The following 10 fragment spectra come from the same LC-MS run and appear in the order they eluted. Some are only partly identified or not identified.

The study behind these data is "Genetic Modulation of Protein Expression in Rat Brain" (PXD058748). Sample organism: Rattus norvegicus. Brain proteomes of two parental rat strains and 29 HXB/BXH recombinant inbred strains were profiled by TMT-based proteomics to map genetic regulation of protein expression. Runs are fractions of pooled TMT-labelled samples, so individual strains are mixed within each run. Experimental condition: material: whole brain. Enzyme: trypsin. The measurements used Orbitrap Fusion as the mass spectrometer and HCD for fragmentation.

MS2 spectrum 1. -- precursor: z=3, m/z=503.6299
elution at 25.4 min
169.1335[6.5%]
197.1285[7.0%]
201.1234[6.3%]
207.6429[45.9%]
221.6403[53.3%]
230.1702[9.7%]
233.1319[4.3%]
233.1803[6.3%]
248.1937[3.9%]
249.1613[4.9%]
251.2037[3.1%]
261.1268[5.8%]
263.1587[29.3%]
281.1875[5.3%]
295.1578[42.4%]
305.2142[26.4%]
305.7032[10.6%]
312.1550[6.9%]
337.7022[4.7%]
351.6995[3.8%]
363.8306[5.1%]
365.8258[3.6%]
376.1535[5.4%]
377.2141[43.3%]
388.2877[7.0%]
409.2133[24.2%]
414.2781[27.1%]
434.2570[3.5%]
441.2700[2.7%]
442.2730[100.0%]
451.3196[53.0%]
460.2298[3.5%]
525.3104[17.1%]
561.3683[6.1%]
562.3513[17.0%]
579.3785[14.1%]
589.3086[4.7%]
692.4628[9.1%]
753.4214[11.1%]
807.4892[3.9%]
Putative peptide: [TMTpro]-HM[Oxidation]LDLQK[TMTpro] - 99%
Identified fragments: b1++ = 221.6403, internal-M[Oxidation]L-CO = 233.1319, internal-M[Oxidation]L = 261.1268, b2++ = 295.1578, intact tag = 305.2142, b3++ = 351.6995, internal-M[Oxidation]LD = 376.1535, b4++ = 409.2133, a1 = 414.2781, b1 = 442.2730, y1 = 451.3196, b2-CH4SO = 525.3104, y2-H2O = 561.3683, y2-NH3 = 562.3513, y2 = 579.3785, b2 = 589.3086, y3 = 692.4628, b4-CH4SO = 753.4214, y4 = 807.4892

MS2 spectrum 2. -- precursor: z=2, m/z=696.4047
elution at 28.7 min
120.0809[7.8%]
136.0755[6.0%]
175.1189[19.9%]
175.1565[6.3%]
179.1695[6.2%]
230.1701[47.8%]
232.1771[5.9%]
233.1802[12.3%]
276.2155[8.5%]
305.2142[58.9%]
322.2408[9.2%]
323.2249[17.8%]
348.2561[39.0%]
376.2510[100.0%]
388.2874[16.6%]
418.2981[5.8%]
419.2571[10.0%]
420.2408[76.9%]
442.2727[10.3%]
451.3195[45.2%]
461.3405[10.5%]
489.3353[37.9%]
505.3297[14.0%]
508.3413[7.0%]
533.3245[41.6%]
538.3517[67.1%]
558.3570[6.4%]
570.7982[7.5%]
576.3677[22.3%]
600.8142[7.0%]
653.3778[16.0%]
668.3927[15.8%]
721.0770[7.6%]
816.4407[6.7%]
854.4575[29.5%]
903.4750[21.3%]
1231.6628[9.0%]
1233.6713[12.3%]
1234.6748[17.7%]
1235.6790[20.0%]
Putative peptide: [TMTpro]-AISYDSK[TMTpro] - 99%
Identified fragments: imm Y = 136.0755, intact tag = 305.2142, a1 = 348.2561, b1 = 376.2510, y1 = 451.3195, a2 = 461.3405, b2 = 489.3353, y2 = 538.3517, b3-H2O = 558.3570, b3 = 576.3677, y3 = 653.3778, y4 = 816.4407, b5 = 854.4575, y5 = 903.4750

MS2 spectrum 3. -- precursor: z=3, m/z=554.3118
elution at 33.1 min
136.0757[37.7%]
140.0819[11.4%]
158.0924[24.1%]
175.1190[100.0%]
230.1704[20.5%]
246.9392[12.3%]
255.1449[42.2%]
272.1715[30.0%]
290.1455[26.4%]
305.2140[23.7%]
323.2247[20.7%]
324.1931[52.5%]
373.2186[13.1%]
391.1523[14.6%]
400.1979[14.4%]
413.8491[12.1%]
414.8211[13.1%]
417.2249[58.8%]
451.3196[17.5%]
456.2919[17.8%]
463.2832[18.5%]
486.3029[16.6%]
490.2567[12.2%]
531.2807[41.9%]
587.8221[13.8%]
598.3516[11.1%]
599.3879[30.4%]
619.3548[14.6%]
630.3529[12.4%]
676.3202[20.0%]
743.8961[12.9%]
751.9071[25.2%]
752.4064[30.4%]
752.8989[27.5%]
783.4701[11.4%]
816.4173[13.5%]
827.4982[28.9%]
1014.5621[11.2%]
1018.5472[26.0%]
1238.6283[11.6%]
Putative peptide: [TMTpro]-TGYPYRYPALR - 90%
Identified fragments: imm Y = 136.0757, y1-NH3 = 158.0924, y1 = 175.1190, intact tag = 305.2140, internal-PYR = 417.2249, y4 = 456.2919, b2 = 463.2832, a3 = 598.3516, y5 = 619.3548, b10++ = 743.8961, y8-NH3 = 1018.5472, y10-NH3 = 1238.6283

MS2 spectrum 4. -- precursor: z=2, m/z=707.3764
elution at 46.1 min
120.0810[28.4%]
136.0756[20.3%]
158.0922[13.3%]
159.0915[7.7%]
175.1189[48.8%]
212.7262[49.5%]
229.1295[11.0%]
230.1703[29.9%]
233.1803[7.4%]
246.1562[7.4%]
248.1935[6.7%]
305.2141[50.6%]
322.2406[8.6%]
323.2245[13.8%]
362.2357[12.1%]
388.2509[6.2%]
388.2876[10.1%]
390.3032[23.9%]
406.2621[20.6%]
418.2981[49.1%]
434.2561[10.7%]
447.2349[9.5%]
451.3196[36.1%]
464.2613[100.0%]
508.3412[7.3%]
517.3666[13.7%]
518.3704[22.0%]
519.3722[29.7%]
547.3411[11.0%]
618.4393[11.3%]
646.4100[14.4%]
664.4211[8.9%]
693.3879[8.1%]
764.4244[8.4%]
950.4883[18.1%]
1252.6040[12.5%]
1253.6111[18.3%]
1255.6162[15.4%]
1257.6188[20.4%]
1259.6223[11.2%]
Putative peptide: [TMTpro]-TWTAADFAAR - 99%
Identified fragments: imm F = 120.0810, y1-NH3 = 158.0922, imm W = 159.0915, y1 = 175.1189, y2-NH3 = 229.1295, y2 = 246.1562, intact tag = 305.2141, b1 = 406.2621, y4-NH3 = 447.2349, y4 = 464.2613, b3 = 693.3879, b4 = 764.4244, b6 = 950.4883

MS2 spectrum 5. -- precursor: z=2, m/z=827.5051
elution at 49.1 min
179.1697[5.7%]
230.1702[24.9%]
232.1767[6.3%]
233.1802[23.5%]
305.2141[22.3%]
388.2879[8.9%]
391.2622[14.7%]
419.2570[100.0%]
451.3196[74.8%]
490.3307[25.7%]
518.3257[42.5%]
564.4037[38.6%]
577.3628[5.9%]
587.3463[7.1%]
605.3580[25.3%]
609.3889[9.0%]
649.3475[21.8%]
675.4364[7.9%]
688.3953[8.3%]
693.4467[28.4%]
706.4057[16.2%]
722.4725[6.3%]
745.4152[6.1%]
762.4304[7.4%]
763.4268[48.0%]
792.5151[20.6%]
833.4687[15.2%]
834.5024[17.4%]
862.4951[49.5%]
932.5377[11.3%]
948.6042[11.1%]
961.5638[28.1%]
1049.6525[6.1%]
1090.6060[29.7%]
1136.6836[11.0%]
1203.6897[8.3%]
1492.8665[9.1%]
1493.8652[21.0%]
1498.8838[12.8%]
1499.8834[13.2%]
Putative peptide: [TMTpro]-NVSTGVVELK[TMTpro] - 99%
Identified fragments: intact tag = 305.2141, a1 = 391.2622, b1 = 419.2570, y1 = 451.3196, a2 = 490.3307, b2 = 518.3257, y2 = 564.4037, a3 = 577.3628, b3-H2O = 587.3463, b3 = 605.3580, y3-H2O = 675.4364, b4-H2O = 688.3953, y3 = 693.4467, b4 = 706.4057, b5-H2O = 745.4152, b5 = 763.4268, y4 = 792.5151, a6 = 834.5024, b6 = 862.4951, y6 = 948.6042, b7 = 961.5638, y7 = 1049.6525, b8 = 1090.6060, y8 = 1136.6836, b9 = 1203.6897

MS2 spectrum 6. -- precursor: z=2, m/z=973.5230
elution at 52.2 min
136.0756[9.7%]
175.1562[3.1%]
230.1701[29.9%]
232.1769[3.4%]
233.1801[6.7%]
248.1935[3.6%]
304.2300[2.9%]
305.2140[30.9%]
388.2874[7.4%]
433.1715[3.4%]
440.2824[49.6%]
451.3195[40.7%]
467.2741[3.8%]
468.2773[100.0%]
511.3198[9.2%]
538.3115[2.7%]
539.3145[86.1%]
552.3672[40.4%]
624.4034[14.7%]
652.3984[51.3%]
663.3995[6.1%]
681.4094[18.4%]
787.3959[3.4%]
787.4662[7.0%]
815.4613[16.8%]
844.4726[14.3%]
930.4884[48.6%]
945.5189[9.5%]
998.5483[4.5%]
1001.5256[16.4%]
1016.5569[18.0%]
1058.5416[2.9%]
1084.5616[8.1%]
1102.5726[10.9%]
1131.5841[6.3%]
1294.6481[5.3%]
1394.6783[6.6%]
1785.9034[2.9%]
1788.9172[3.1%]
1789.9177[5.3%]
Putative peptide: [TMTpro]-YALYDATYETK[TMTpro] - 99%
Identified fragments: imm Y = 136.0756, intact tag = 305.2140, a1 = 440.2824, y1 = 451.3195, b1 = 468.2773, a2 = 511.3198, b2 = 539.3145, y2 = 552.3672, a3 = 624.4034, b3 = 652.3984, y3-H2O = 663.3995, y3 = 681.4094, a4 = 787.4662, b4 = 815.4613, y4 = 844.4726, b5 = 930.4884, y5 = 945.5189, y6-H2O = 998.5483, b6 = 1001.5256, y6 = 1016.5569, b7-H2O = 1084.5616, b7 = 1102.5726, y7 = 1131.5841, y8 = 1294.6481, b9 = 1394.6783

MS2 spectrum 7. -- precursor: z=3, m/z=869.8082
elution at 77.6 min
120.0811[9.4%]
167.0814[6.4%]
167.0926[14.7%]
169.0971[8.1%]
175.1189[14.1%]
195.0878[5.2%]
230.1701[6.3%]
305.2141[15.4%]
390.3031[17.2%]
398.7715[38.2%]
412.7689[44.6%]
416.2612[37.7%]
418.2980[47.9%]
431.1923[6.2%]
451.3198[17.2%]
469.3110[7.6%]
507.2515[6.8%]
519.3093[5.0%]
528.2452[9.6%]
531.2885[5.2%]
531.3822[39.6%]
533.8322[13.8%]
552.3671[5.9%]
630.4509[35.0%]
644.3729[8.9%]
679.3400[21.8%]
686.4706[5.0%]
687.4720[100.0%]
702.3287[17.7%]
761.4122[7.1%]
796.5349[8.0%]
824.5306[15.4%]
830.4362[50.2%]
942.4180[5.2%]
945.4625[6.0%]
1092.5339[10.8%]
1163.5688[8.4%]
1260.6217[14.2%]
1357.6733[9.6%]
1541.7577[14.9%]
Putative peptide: [TMTpro]-ILVGHLEPSPPAFDGELDLQR - 99%
Identified fragments: imm F = 120.0811, internal-GH-CO = 167.0926, internal-PA = 169.0971, y1 = 175.1189, internal-GH = 195.0878, intact tag = 305.2141, a1 = 390.3031, b5++ = 412.7689, y3 = 416.2612, b1 = 418.2980, internal-PAFD = 431.1923, b6++ = 469.3110, internal-PPAFD = 528.2452, y4 = 531.2885, b2 = 531.3822, b7++ = 533.8322, b3 = 630.4509, y5 = 644.3729, y12++ = 679.3400, b4 = 687.4720, a5 = 796.5349, b5 = 824.5306, y7 = 830.4362, y8 = 945.4625, y9 = 1092.5339, y10 = 1163.5688, y11 = 1260.6217, y12 = 1357.6733, y14 = 1541.7577

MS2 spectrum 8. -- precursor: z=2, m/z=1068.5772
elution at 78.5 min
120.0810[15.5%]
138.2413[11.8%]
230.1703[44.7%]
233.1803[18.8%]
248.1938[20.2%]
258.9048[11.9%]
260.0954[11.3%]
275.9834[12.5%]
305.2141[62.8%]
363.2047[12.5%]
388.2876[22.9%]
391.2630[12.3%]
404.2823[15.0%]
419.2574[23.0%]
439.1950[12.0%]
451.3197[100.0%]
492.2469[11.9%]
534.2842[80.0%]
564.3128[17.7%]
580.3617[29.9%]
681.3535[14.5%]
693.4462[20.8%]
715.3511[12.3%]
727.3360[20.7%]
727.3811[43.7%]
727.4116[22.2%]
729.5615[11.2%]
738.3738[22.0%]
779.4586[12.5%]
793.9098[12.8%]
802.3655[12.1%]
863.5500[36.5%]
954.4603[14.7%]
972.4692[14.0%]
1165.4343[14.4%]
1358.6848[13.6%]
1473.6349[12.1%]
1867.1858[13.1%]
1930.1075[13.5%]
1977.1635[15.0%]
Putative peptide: [TMTpro]-NDFGFSVSDGLLEK[TMTpro] - 99%
Identified fragments: imm F = 120.0810, intact tag = 305.2141, a1 = 391.2630, b1 = 419.2574, internal-FGFS = 439.1950, y1 = 451.3197, b2 = 534.2842, y2 = 580.3617, b3 = 681.3535, y3 = 693.4462, b4 = 738.3738, y5 = 863.5500, b6-H2O = 954.4603, b6 = 972.4692

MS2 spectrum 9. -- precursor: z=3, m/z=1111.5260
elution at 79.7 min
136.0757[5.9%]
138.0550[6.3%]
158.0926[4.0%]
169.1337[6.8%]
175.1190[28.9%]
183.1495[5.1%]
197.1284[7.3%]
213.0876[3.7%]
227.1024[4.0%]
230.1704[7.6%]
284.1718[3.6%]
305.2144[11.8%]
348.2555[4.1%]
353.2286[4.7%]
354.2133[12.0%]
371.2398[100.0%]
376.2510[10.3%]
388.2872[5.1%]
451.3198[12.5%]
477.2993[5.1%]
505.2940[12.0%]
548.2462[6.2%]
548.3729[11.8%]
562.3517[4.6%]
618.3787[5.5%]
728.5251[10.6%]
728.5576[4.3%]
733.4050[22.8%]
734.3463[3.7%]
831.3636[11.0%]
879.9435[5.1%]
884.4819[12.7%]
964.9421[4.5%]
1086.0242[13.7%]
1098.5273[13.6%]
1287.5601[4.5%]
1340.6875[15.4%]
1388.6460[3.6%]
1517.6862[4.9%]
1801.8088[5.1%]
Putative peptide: [TMTpro]-AEIDYSDAPDEFRDPLMDTLM[Oxidation]TDPVR - 80%; or [TMTpro]-AEIDYSDAPDEFRDPLM[Oxidation]DTLMTDPVR - 10%
Identified fragments (top candidate): imm Y = 136.0757, y1-NH3 = 158.0926, internal-PV-CO = 169.1337, y1 = 175.1190, internal-PV = 197.1284, internal-PD = 213.0876, intact tag = 305.2144, a1 = 348.2555, y3-H2O = 353.2286, y3-NH3 = 354.2133, y3 = 371.2398, b1 = 376.2510, a2 = 477.2993, b2 = 505.2940, internal-DEFR = 548.2462, b3 = 618.3787, b4 = 733.4050, y6 = 734.3463, y8-CH4SO = 884.4819, b14++ = 964.9421, b7 = 1098.5273, y12-CH4SO = 1340.6875

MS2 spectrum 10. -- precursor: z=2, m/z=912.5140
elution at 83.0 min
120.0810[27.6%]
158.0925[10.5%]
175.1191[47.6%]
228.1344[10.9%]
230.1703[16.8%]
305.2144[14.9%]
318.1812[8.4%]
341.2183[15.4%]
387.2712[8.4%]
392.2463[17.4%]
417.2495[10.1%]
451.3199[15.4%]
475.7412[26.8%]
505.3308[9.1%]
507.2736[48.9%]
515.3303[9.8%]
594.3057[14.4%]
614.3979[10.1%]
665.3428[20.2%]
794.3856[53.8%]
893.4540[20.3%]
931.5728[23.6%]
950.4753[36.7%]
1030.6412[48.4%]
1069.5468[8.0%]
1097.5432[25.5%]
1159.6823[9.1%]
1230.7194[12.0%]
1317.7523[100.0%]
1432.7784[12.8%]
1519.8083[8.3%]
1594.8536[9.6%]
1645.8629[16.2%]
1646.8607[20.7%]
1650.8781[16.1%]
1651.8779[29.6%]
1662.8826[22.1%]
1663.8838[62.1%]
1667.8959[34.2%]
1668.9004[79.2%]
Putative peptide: [TMTpro]-SDSAEVGFIVQLVR - 99%
Identified fragments: imm F = 120.0810, y1-NH3 = 158.0925, y1 = 175.1191, internal-VQ = 228.1344, intact tag = 305.2144, internal-GFI = 318.1812, internal-IVQ = 341.2183, y3 = 387.2712, b1 = 392.2463, internal-VGFI = 417.2495, b2 = 507.2736, y4 = 515.3303, b3 = 594.3057, y5 = 614.3979, b4 = 665.3428, b5 = 794.3856, b6 = 893.4540, y8 = 931.5728, b7 = 950.4753, y9 = 1030.6412, a8 = 1069.5468, b8 = 1097.5432, y10 = 1159.6823, y11 = 1230.7194, y12 = 1317.7523, y13 = 1432.7784